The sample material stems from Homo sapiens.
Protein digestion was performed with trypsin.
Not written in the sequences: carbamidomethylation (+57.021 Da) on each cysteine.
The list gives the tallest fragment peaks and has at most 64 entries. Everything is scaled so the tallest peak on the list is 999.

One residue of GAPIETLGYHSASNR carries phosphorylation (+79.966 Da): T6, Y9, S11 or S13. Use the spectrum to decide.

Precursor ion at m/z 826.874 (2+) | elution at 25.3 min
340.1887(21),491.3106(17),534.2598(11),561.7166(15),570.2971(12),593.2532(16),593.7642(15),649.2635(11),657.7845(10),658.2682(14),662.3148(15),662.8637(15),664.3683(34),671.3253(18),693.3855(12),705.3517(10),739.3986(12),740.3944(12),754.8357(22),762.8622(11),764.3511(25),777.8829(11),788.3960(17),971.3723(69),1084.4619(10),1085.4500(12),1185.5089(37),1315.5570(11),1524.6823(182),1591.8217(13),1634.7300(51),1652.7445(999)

Ion evidence (y5 at 534.2598 and y6 at 671.3253) fits Y9, not S11. Judged by b8 at 739.3986, y8 at 971.3723 and y9 at 1084.4619, the fit is to Y9 and not to T6. When tested against y5 at 534.2598 and y6 at 671.3253, the placement at Y9 holds and the placement at S13 does not. Modification site Y9, peptide GAPIETLGY(+79.97)HSASNR.

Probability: 99%
Assigned peaks:
mz,ion
340.1887,internal PIE
534.2598,y5
593.2532,y10 2+
649.2635,y11-NH3 2+
657.7845,y11 2+
664.3683,b7-H2O
671.3253,y6
739.3986,b8
777.8829,prec-H3PO4 2+
971.3723,y8
1084.4619,y9
1185.5089,y10
1524.6823,y13
1652.7445,prec